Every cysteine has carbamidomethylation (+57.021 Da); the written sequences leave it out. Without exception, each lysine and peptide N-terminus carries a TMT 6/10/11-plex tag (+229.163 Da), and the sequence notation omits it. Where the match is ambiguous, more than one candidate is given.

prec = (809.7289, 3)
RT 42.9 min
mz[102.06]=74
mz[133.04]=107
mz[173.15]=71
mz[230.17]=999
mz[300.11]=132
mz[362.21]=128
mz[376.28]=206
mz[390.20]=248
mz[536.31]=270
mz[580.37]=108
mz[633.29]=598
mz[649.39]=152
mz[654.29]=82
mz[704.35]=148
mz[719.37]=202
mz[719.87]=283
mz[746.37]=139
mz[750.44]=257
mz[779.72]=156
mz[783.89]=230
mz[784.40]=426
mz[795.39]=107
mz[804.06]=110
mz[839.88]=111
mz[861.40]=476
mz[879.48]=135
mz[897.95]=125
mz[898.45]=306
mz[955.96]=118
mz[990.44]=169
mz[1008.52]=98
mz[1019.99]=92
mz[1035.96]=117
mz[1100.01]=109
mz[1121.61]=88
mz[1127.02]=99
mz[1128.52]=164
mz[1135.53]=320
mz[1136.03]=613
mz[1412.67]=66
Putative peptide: CQDIDECRLEETLCK - confident
Mods: only the fixed ones | Formula: C93[13C]8H169N25[15N]2O35S3 | Intensity explained: 65% | Bonds covered: 12 of 14 | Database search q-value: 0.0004 | Organism: Rattus norvegicus | Order taken from the database: Q2-D3, C7-R8
Fragment annotation:
mz[102.06]=74 = imm E
mz[133.04]=107 = imm C(cam)
mz[173.15]=71 = none
mz[230.17]=999 = whole tag
mz[300.11]=132 = none
mz[362.21]=128 = a(1)
mz[376.28]=206 = y(1)
mz[390.20]=248 = b(1)
mz[536.31]=270 = y(2)
mz[580.37]=108 = none
mz[633.29]=598 = b(3)
mz[649.39]=152 = y(3)
mz[654.29]=82 = none
mz[704.35]=148 = none
mz[719.37]=202 = y(9)++
mz[719.87]=283 = y(9)++ isotope
mz[746.37]=139 = b(4)
mz[750.44]=257 = y(4)
mz[779.72]=156 = none
mz[783.89]=230 = y(10)++
mz[784.40]=426 = y(10)++ isotope
mz[795.39]=107 = none
mz[804.06]=110 = precursor-NH3+++
mz[839.88]=111 = none
mz[861.40]=476 = b(5)
mz[879.48]=135 = y(5)
mz[897.95]=125 = y(12)++
mz[898.45]=306 = none
mz[955.96]=118 = none
mz[990.44]=169 = b(6)
mz[1008.52]=98 = y(6)
mz[1019.99]=92 = none
mz[1035.96]=117 = none
mz[1100.01]=109 = none
mz[1121.61]=88 = y(7)
mz[1127.02]=99 = none
mz[1128.52]=164 = none
mz[1135.53]=320 = none
mz[1136.03]=613 = none
mz[1412.67]=66 = none

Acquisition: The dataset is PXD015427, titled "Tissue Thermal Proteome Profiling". The specimen is from Rattus norvegicus. The proteins had been digested by trypsin. MS instrument: Q Exactive | fragmentation: HCD.